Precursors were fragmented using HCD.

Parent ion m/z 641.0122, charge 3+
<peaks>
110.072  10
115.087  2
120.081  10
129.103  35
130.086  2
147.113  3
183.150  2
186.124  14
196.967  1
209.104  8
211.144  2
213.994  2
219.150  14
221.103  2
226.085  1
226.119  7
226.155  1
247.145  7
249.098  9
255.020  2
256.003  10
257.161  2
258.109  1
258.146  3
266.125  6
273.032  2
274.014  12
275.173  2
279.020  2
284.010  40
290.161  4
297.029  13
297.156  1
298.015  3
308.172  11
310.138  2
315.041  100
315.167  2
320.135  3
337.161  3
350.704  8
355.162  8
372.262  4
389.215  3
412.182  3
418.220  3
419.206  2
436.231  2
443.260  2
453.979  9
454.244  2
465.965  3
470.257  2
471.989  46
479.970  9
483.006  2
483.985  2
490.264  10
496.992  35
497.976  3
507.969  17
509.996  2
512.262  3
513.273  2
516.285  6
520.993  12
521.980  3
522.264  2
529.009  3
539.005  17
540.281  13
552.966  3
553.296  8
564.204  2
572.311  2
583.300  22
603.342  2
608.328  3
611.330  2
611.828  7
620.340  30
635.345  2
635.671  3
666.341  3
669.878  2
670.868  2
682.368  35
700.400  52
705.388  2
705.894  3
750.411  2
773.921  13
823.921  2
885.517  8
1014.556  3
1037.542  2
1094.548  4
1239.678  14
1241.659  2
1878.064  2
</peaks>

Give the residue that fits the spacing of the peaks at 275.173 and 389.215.
A difference of 114.042 is observed; it matches asparagine (N), residue mass 114.043.

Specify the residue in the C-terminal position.
Lysine (K)

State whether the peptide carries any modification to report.
No, there is none to report.

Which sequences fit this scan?
VFQHAVPQEGKPITNQK, probability 99%

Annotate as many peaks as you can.
110.072 = immonium H | 120.081 = immonium F | 129.103 = y1-H2O+ | 130.086 = y1-NH3+ | 147.113 = y1+ | 219.150 = a2+ | 247.145 = b2+ | 257.161 = y2-H2O+ | 258.146 = y2-NH3+ | 275.173 = y2+ | 297.156 = internal EGK-H2O | 308.172 = internal HAV | 315.167 = internal EGK | 337.161 = internal QHA | 350.704 = y6++ | 355.162 = internal PQE | 389.215 = y3+ | 412.182 = internal PQEG | 436.231 = internal QHAV | 443.260 = y8++ | 454.244 = b8++ | 490.264 = y4+ | 512.262 = b4+ | 516.285 = y14+++ | 540.281 = internal PQEGK | 583.300 = b5+ | 603.342 = y5+ | 611.330 = b11++ | 611.828 = y11-NH3++ | 620.340 = y11++ | 635.345 = precursor-NH3+++ | 669.878 = y12++ | 682.368 = b6+ | 700.400 = y6+ | 705.388 = y13++ | 705.894 = y13++ isotope | 773.921 = y14++ | 885.517 = y8+ | 1014.556 = y9+ | 1239.678 = y11+